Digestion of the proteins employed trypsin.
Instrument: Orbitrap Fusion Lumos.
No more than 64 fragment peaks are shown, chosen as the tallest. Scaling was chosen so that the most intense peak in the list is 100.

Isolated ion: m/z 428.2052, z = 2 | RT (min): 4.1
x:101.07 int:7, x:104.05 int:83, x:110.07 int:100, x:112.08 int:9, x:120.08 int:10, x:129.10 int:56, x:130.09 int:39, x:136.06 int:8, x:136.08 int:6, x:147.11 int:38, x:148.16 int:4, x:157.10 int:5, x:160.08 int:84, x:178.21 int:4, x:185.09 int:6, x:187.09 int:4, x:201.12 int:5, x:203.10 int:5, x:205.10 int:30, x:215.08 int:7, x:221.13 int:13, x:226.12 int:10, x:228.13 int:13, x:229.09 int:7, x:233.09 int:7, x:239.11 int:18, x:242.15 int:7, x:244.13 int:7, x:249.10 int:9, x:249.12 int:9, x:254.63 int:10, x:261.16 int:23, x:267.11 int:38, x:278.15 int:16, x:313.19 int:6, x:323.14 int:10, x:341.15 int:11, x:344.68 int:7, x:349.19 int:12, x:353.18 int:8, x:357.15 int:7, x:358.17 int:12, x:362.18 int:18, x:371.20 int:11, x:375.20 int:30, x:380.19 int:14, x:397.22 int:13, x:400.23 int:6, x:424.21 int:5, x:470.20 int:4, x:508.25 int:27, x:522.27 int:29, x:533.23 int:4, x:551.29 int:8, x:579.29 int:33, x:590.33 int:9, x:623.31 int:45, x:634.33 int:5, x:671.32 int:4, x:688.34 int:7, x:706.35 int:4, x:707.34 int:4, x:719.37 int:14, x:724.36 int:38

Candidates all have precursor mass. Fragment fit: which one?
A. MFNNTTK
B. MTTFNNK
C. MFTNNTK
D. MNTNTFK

(B)

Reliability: confident, 99%
Fragment annotation: 104.05 [Imm-M] | 120.08 [Imm-F] | 129.10 [y1-H2O] | 130.09 [y1-NH3] | 147.11 [y1] | 205.10 [a2] | 215.08 [b2-H2O] | 233.09 [b2] | 244.13 [y2-NH3] | 261.16 [y2] | 358.17 [y3-NH3] | 375.20 [y3] | 522.27 [y4] | 623.31 [y5] | 706.35 [y6-H2O] | 724.36 [y6]